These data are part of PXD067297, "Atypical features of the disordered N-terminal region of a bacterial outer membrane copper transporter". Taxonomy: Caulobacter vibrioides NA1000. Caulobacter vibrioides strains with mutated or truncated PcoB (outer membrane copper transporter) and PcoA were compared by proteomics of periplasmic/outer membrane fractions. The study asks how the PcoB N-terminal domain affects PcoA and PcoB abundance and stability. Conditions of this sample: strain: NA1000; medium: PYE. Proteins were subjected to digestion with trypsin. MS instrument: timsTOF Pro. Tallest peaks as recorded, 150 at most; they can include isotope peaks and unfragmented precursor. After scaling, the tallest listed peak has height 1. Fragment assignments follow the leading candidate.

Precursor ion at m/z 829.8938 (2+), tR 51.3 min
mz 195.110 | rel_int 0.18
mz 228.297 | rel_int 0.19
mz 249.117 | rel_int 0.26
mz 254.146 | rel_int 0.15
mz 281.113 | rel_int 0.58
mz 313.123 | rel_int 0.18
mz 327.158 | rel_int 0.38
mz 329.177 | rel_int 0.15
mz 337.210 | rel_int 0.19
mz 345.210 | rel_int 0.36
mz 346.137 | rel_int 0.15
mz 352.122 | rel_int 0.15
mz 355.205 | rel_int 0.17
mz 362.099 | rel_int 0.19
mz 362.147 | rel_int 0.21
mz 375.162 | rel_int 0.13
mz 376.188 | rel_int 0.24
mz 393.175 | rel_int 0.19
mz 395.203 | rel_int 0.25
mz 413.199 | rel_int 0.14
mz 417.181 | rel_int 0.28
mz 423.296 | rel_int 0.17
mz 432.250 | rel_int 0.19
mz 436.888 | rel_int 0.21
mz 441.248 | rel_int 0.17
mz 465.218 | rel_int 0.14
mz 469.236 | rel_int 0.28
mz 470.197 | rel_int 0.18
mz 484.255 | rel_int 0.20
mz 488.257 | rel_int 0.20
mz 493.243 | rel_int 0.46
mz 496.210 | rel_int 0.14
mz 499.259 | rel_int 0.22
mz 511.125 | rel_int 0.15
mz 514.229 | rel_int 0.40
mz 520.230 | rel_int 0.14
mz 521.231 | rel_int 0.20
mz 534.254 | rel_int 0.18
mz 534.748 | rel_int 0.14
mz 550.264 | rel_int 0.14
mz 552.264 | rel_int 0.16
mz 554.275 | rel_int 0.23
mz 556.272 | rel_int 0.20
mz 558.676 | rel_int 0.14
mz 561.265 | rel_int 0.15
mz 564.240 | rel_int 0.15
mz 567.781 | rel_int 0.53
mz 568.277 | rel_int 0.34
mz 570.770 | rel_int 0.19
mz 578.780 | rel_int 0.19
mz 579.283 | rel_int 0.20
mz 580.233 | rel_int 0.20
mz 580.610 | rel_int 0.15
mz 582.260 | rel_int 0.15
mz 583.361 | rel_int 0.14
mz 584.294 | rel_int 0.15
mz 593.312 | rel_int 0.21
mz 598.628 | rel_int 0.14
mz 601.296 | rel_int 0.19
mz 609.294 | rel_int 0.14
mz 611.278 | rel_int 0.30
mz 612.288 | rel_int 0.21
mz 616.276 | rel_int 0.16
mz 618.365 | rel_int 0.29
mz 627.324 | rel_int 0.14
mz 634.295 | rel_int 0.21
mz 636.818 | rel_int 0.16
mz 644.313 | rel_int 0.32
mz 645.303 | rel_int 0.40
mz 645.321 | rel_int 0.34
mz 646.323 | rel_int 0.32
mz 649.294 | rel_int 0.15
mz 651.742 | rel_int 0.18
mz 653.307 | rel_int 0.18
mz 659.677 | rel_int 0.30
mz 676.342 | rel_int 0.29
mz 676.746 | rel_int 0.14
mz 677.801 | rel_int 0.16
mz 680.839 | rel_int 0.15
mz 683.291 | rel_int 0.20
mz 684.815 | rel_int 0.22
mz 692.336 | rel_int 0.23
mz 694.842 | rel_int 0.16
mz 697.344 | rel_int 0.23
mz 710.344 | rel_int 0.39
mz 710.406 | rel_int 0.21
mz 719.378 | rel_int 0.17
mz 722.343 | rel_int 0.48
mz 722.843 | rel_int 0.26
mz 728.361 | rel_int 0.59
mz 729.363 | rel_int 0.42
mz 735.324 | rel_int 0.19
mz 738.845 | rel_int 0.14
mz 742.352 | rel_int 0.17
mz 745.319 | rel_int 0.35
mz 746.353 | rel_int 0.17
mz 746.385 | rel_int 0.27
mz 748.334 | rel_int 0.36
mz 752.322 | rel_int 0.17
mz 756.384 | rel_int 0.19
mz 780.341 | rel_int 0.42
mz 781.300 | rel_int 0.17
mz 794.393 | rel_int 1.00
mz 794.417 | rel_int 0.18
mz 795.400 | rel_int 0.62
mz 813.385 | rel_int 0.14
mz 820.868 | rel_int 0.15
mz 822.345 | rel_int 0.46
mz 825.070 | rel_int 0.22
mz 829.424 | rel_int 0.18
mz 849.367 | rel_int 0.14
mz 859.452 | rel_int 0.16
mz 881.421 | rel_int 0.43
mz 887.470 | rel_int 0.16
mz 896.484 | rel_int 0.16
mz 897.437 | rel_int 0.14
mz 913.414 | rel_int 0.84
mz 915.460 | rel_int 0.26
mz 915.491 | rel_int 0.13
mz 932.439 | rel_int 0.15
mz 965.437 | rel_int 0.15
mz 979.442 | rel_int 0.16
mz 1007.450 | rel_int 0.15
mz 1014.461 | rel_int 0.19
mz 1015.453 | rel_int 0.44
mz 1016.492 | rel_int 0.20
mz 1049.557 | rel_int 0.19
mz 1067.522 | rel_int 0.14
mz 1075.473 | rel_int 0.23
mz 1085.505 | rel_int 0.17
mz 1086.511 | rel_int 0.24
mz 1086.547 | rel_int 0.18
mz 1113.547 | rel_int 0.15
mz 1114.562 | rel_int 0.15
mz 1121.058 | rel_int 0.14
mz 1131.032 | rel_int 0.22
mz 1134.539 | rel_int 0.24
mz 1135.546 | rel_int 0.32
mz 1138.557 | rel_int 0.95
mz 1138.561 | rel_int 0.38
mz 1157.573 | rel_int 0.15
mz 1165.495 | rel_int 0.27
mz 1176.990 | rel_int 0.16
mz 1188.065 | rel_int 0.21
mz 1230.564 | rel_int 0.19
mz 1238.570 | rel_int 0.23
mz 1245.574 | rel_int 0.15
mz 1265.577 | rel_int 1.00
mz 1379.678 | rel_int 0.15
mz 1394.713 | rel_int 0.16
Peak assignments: b14 at 1265.577, y8 at 913.414, b9-H2O at 728.361, y2 at 281.113, b9-H2O iso1 at 729.363, y6 at 745.319, b8 at 645.321, b13 iso1 at 1135.546, b6-H2O at 469.236, y3-H2O at 376.188, b13 at 1134.539, y9 at 1014.461, b9 at 746.353, b4 at 329.177, y5-H2O at 564.240, precursor-H2O++ at 820.868, y5 at 582.260
Candidates, best first:
1. IGGTASGTTPAYGMIDF [0.75]
Observed mass: 1657.773 Da